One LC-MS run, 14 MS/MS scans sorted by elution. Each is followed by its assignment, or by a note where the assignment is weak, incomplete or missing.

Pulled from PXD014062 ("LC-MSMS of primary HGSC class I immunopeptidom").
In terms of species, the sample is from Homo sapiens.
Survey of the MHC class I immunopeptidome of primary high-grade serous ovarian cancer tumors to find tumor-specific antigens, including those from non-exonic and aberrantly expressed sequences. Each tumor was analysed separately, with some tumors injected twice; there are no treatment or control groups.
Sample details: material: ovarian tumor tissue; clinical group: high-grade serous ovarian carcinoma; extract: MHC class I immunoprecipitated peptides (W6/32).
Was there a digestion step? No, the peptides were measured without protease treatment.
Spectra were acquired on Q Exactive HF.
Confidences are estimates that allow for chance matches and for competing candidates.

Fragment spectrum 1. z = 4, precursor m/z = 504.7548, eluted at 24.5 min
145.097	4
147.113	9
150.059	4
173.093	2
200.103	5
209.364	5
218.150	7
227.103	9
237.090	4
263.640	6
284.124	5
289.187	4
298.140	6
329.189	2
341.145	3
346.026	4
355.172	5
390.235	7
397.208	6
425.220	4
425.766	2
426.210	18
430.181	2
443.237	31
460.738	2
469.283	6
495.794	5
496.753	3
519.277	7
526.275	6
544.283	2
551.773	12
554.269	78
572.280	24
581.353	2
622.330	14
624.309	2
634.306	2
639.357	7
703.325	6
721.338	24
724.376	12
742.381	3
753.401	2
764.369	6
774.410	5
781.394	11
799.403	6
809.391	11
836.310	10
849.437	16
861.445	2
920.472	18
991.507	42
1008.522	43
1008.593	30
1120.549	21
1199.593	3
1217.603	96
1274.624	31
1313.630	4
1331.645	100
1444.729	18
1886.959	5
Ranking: no peptide assigned

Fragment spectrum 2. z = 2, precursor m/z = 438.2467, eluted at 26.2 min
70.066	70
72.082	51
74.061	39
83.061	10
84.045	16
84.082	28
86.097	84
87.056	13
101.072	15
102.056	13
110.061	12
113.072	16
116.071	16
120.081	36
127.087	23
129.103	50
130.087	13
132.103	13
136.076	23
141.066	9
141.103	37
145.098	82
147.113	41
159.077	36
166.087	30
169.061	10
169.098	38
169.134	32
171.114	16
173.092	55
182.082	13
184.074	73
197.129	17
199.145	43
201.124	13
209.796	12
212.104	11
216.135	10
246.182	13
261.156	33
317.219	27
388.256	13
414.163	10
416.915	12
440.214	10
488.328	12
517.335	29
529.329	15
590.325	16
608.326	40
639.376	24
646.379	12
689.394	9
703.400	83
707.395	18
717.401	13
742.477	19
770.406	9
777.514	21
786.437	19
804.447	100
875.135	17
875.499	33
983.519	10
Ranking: {"ATGESIAVK": "99%"}
Calculated mass: 874.4760 Da
Bonds covered: 7 of 8
Source protein: Protein artemis (DCLRE1C, Q96SD1)
Order taken from the database: S5-I6
Fragment assignments:
72.082  imm V
74.061  imm T
84.045  imm E-18
84.082  imm K-17
86.097  imm L/I
102.056  imm E
129.103  y1-18
130.087  y1-17
145.098  a2
147.113  y1
173.092  b2
212.104  b3-18
246.182  y2
317.219  y3
517.335  y5
646.379  y6
703.400  y7
786.437  y8-18
804.447  y8

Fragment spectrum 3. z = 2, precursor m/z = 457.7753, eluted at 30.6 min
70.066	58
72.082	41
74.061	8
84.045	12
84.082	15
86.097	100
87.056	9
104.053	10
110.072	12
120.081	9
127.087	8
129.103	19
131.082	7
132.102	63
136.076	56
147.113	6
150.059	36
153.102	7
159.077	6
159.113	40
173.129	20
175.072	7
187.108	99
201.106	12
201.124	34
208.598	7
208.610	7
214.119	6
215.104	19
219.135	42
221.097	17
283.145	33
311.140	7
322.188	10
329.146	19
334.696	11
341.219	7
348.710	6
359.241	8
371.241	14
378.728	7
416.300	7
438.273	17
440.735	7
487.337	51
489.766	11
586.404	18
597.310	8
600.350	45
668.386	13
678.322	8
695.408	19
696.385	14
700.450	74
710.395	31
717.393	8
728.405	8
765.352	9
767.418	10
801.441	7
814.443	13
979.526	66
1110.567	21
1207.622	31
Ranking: {"DVNVALRK": "90%"}
Calculated mass: 913.5345 Da
Bonds covered: 5 of 7
Source protein: Retinol-binding protein 1 (RBP1, P09455)
Order taken from the database: D1-V2, L6-R7
Fragment assignments:
72.082  imm V
84.082  imm K-17
86.097  imm L/I
87.056  imm N
129.103  y1-18
147.113  y1
187.108  a2
215.104  b2
311.140  b3-18
329.146  b3
416.300  y3
487.337  y4
586.404  y5
700.450  y6

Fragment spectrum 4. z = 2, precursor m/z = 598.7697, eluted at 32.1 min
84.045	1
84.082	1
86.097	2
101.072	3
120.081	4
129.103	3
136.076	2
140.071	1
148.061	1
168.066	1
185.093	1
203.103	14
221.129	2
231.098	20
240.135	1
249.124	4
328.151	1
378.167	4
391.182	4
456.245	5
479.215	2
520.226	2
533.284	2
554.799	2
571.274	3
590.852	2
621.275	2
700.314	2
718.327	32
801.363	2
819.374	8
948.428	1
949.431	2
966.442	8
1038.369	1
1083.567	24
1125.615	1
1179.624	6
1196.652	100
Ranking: {"TEFTPTEKDE": "99%"}
Calculated mass: 1195.5245 Da
Bonds covered: 7 of 9
Source protein: Beta-2-microglobulin (B2M, P61769)
Order taken from the database: T1-E2, K8-D9
Fragment assignments:
84.045  imm E-18
84.082  imm K-17
120.081  imm F
148.061  y1
203.103  a2
231.098  b2
328.151  internal PTE
378.167  b3
391.182  y3
456.245  internal PTEK
479.215  b4
520.226  y4
571.274  internal PTEKD
621.275  y5
700.314  y6-18
718.327  y6
801.363  y7-18
819.374  y7
948.428  y8-18
966.442  y8

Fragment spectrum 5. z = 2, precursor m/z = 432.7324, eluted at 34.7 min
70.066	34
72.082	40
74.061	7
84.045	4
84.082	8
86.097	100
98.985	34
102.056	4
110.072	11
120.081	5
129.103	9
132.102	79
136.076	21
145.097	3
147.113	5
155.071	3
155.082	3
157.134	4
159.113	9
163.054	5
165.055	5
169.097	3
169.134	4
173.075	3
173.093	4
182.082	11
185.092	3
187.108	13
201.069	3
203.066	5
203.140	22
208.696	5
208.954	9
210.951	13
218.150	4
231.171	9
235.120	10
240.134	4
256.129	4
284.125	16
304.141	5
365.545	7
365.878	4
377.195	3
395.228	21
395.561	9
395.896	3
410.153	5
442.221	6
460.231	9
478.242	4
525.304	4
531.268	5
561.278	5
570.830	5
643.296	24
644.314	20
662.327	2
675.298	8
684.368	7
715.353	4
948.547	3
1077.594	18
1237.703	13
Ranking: {"SPHPAATAL": "75%", "other": "25%"}
Fragment assignments:
70.066  imm P
74.061  imm T
86.097  imm L/I
110.072  imm H
132.102  y1
185.092  b2
203.140  y2
240.134  internal PAA
304.141  b3-18
377.195  internal HPAA
525.304  y6-18
561.278  b6
644.314  b7-18
662.327  b7
715.353  b8-18

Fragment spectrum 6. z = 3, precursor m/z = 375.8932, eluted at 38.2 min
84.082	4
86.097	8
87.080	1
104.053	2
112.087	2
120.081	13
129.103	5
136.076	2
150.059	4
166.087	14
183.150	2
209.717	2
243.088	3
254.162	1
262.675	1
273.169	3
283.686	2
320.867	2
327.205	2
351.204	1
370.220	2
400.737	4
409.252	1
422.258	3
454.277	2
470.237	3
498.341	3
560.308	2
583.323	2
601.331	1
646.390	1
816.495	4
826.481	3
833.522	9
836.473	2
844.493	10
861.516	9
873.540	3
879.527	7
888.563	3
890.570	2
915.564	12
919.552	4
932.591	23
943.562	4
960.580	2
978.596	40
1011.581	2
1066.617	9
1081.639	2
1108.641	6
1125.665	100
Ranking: not identified

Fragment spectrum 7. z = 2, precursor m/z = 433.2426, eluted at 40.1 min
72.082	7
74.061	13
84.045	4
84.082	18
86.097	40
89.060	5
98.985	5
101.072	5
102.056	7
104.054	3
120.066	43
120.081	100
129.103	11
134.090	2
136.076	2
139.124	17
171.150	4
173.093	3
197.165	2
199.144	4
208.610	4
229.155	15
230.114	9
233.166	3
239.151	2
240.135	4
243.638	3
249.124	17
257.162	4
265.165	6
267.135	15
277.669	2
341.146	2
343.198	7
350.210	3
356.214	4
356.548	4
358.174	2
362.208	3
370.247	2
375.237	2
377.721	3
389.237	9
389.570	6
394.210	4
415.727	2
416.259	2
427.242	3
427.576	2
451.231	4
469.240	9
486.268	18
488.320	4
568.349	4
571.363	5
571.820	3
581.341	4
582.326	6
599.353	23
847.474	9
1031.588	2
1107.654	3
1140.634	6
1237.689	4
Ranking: unidentified

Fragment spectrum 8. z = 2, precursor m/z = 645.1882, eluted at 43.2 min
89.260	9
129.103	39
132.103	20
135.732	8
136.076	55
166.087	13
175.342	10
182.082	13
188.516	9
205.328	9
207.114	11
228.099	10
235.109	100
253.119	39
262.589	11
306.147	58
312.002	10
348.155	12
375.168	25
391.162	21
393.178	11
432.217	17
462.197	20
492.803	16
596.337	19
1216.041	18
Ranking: none found

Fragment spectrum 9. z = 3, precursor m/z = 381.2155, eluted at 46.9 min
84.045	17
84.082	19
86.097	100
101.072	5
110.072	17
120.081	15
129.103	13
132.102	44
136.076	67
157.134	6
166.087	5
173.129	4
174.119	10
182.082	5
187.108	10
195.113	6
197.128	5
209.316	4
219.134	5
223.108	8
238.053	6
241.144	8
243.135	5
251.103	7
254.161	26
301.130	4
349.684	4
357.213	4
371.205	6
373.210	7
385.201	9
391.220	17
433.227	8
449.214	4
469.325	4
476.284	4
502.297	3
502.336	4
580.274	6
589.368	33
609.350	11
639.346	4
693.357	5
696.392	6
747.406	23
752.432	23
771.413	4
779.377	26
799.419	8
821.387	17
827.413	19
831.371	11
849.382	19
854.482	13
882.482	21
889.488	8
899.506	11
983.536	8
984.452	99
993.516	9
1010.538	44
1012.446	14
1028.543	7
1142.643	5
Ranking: no peptide assigned

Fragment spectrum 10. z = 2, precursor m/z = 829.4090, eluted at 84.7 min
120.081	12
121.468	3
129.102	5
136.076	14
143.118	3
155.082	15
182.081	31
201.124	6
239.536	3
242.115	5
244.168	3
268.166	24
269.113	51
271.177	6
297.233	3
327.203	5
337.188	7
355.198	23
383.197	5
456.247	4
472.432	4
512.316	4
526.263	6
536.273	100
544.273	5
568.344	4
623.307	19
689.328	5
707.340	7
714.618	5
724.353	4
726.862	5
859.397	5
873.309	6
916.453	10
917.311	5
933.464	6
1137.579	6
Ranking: {"AGGLSSAYGGLTSPGLSY": "90%"}
Calculated mass: 1656.7995 Da
Bonds covered: 7 of 17
Source protein: Keratin, type II cytoskeletal 8 (KRT8, P05787)
Order taken from the database: A1-A7, G9-L11, P14-L16
Fragment assignments:
136.076  imm Y
155.082  internal PG
182.081  y1
201.124  internal LS
242.115  internal SPG
268.166  internal PGL
269.113  y2
355.198  internal SPGL
526.263  b7-18
536.273  y5
544.273  b7
623.307  y6
689.328  b8-18
707.340  b8
724.353  y7
916.453  b11-18
933.464  y10-18

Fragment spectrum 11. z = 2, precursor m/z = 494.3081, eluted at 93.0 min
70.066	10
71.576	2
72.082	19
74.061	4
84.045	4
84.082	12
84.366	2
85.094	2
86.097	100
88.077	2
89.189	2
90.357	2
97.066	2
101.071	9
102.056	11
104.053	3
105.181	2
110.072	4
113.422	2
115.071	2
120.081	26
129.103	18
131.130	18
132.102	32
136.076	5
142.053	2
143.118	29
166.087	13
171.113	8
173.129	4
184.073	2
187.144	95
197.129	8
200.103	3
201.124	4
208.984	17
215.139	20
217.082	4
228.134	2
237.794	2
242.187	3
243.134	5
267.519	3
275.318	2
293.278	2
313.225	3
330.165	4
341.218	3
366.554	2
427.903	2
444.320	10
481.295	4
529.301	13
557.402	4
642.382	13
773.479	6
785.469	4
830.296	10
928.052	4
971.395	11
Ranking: no reliable match

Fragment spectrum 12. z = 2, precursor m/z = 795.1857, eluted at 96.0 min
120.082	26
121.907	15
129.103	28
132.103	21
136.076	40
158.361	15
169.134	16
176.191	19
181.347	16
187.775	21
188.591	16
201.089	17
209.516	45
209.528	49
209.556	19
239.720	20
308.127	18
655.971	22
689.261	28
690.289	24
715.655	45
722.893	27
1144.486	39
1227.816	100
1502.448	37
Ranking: no confident match

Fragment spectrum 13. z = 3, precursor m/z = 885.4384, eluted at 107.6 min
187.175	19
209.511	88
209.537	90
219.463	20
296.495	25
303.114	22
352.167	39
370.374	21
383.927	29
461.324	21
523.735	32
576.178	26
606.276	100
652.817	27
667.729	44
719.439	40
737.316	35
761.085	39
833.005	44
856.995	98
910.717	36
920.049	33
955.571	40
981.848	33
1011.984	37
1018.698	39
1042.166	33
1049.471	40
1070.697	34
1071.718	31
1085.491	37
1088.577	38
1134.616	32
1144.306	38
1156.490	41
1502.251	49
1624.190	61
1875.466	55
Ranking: unknown

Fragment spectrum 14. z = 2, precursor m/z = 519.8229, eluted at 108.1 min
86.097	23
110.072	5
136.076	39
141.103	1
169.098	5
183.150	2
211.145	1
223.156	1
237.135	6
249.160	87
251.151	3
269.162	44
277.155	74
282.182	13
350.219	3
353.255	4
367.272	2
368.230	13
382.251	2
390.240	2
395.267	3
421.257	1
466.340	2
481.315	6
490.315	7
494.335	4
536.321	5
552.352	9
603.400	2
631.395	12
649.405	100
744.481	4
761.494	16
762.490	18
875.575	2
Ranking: none found